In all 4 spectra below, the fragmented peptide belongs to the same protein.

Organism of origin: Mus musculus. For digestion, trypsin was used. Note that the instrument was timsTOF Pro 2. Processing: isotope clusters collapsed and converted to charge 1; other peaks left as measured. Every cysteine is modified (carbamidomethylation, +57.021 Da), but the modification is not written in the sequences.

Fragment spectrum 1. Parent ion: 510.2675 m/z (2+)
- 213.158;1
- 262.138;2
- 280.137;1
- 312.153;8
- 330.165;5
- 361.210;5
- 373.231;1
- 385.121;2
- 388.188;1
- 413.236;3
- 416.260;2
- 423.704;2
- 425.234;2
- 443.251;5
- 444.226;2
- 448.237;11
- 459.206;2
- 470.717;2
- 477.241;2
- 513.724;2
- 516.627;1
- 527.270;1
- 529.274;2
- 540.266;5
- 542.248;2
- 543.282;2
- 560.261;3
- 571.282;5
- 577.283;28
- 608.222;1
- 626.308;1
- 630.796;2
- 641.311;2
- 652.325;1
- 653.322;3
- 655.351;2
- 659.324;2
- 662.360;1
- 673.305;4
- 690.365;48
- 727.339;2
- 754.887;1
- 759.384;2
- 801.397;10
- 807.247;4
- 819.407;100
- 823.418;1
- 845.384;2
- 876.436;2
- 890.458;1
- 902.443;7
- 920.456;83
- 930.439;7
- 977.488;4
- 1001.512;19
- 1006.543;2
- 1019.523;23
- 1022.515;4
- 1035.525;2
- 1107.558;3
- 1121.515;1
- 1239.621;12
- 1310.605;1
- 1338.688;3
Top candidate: VTELESVDK
Confidence in the match: 99%
Ion assignments:
* 819.407 = y7
* 920.456 = y8
* 690.365 = y6
* 577.283 = y5
* 1019.523 = precursor
* 448.237 = y4
* 801.397 = y7-18
* 312.153 = b3-18
* 902.443 = y8-18
* 330.165 = b3
* 443.251 = b4
* 361.210 = y3
* 560.261 = y5-17
* 641.311 = b6-18
* 659.324 = b6
* 262.138 = y2
* 459.206 = int. ELES
* 280.137 = y5-18(2+)

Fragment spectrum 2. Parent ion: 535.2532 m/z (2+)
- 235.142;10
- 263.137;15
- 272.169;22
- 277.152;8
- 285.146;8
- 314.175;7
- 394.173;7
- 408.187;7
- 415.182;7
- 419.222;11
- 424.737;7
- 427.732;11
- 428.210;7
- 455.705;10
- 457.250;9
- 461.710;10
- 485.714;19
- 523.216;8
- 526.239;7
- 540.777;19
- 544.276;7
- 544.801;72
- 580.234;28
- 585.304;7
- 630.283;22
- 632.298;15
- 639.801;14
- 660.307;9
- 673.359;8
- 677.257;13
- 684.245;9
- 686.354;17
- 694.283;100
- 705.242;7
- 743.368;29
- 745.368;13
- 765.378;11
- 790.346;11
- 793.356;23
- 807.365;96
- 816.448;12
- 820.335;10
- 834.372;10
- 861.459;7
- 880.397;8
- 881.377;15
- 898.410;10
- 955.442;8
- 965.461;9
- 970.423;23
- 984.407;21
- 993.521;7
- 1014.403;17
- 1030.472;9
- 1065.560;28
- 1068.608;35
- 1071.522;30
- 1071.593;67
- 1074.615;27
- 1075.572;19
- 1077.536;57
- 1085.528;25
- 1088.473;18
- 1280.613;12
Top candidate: VYLNGDGM[Oxidation]GK
Confidence in the match: 99%
Ion assignments:
* 694.283 = y7
* 807.365 = y8
* 743.368 = y8-64
* 580.234 = y6
* 970.423 = y9
* 630.283 = y7-64
* 485.714 = y9(2+)
* 263.137 = b2
* 677.257 = y7-17
* 790.346 = y8-17
* 235.142 = a2
* 523.216 = y5
* 526.239 = precursor-18(2+)
* 408.187 = y4

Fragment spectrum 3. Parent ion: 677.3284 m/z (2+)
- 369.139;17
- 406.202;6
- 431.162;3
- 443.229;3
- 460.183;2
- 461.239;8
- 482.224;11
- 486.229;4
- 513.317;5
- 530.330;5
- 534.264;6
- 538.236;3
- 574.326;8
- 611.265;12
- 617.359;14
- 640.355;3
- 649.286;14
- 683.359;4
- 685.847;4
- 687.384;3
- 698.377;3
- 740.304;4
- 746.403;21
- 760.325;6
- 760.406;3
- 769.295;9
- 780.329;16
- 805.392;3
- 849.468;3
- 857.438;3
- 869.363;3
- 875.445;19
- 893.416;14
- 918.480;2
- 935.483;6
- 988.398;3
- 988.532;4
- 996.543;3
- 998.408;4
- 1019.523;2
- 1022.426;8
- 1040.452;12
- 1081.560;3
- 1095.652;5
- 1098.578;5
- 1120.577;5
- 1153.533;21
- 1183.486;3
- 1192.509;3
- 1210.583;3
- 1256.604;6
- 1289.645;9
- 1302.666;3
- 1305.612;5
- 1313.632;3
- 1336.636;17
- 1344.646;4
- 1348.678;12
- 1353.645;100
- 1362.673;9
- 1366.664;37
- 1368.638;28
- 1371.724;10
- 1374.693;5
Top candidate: VTLM[Oxidation]LMDQGSSR
Confidence in the match: 99%
Ion assignments:
* 1353.645 = precursor
* 1153.533 = y10
* 780.329 = y7
* 649.286 = y6
* 893.416 = y8
* 1040.452 = y9
* 574.326 = b5
* 461.239 = b4
* 1022.426 = y9-18
* 406.202 = y4
* 534.264 = y5
* 443.229 = b4-18

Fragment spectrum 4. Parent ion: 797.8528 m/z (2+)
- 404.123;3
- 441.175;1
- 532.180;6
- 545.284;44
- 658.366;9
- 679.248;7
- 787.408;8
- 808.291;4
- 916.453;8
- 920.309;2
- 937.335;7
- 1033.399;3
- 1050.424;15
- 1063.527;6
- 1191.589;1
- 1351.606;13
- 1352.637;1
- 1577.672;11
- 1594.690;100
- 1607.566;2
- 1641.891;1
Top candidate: NECQFEELPCLR
Confidence in the match: 99%
Ion assignments:
* 1594.690 = precursor
* 545.284 = y4
* 1050.424 = b8
* 1351.606 = y10
* 658.366 = y5
* 787.408 = y6
* 916.453 = y7
* 679.248 = b5
* 937.335 = b7
* 1063.527 = y8
* 532.180 = b4
* 808.291 = b6
* 1033.399 = b8-17
* 404.123 = b3
* 920.309 = b7-17
* 1191.589 = y9

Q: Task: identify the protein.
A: TNF receptor-associated factor 3 (Traf3, Q60803).

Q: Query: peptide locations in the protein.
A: NECQFEELPCLR (138-149), VTELESVDK (360-368), VYLNGDGMGK (457-466), VTLMLMDQGSSR (493-504).

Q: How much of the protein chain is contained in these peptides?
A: 8% coverage, from 43 of 567 residues.